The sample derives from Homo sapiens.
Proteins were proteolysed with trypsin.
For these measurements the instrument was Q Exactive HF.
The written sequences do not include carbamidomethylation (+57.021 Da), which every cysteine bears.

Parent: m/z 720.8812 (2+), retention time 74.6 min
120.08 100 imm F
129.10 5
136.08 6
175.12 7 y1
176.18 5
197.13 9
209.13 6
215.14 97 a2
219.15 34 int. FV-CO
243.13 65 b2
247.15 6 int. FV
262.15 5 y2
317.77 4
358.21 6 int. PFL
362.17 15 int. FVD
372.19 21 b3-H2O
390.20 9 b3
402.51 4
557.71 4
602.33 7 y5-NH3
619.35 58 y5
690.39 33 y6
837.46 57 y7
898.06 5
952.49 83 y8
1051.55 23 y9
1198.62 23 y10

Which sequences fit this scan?
1. EIFVDFAPFLSR: 0.99